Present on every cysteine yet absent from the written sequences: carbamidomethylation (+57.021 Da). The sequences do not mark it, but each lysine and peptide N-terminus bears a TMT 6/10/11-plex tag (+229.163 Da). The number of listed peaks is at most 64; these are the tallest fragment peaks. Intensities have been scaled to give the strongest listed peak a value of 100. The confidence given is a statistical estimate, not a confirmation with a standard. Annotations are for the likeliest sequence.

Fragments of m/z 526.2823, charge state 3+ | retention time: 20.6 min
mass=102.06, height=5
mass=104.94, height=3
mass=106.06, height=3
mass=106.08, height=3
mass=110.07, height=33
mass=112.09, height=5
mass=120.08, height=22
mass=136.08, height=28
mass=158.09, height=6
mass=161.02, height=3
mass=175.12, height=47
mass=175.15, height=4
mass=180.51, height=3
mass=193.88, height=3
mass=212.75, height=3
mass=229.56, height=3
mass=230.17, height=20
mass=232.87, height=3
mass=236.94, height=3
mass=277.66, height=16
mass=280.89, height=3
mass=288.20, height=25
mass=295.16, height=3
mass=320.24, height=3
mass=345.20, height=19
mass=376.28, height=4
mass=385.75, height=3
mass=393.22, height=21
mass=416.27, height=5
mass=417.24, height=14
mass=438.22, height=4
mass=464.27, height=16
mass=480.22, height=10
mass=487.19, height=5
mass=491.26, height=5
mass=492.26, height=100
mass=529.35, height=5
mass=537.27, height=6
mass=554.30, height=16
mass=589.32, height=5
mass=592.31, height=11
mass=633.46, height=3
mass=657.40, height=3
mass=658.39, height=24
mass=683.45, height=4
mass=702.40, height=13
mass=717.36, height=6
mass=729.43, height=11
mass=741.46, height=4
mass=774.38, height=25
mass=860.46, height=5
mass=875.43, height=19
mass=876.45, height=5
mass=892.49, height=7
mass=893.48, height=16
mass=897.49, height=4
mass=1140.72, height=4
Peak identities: imm. E at 102.06, imm. H at 110.07, imm. R-17 at 112.09, imm. F at 120.08, imm. Y at 136.08, y1-17 at 158.09, y1 at 175.12, cleaved tag at 230.17, y4^2+ at 277.66, y2 at 288.20, b1 at 345.20, y3 at 417.24, y7^2+ at 438.22, a2 at 464.27, internal GYHE at 487.19, b2 at 492.26, y4-17 at 537.27, y4 at 554.30, b3 at 589.32, b4 at 702.40, y5 at 717.36, y6 at 774.38, b6 at 860.46, y7 at 875.43
Likeliest peptide: DFPLTGYHELR - confident
Modifications: only the fixed ones; Calculated mass: 1575.8248 Da; Precursor mass error: +0.2 ppm; Share of listed intensity explained: 71%; Source protein: NADH-quinone oxidoreductase subunit C (nuoC, A0A3T1CIY6); Location: 153-163; Organism: Qipengyuania flava
Further peaks fit a co-eluting peptide: SVIEAFR, charge 2, m/z 525.81; its peaks: y3 at 393.22, b3 at 529.35, b4 at 658.39, b5 at 729.43

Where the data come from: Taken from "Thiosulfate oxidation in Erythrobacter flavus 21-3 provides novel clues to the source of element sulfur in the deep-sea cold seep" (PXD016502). This one is from Qipengyuania flava. The proteins had been digested by trypsin. The peptide ions were fragmented by HCD; the mass spectrometer was Q Exactive Plus.